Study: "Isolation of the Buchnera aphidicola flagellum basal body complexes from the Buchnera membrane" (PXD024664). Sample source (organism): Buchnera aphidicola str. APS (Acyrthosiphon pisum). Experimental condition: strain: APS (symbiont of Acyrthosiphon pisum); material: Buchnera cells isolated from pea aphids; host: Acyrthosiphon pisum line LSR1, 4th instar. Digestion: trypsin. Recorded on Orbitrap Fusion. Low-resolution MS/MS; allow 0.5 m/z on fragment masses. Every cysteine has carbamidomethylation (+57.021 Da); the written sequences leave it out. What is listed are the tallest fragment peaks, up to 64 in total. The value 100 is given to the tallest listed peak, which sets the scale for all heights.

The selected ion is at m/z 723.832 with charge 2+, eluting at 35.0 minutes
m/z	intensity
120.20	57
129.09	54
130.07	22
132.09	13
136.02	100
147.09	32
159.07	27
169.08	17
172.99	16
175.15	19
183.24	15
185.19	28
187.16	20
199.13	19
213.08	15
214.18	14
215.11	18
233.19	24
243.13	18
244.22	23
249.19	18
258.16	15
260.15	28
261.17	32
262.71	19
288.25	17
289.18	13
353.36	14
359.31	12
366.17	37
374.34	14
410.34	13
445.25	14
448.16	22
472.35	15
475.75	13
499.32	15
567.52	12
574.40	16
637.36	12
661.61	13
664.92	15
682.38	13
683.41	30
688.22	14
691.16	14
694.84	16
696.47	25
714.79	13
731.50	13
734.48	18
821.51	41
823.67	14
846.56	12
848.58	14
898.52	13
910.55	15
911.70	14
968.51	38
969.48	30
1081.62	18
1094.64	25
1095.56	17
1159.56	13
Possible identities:
  SDYLFSCEALNK (very strong)
Mods: only the fixed ones; Calculated monoisotopic mass: 1445.6497 Da; Share of listed intensity explained: 42%; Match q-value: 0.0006; Protein match: Flagellum-specific ATP synthase (fliI, P57178); Residues: 453-464
Interpreted peaks: 120.20 immonium F, 129.09 y1-18, 136.02 immonium Y, 147.09 y1, 175.15 a2, 185.19 b2-18, 243.13 y2-18, 244.22 y2-17, 261.17 y2, 366.17 b3, 374.34 y3, 445.25 y4, 574.40 y5, 714.79 precursor-18^2, 734.48 y6, 821.51 y7, 968.51 y8, 1081.62 y9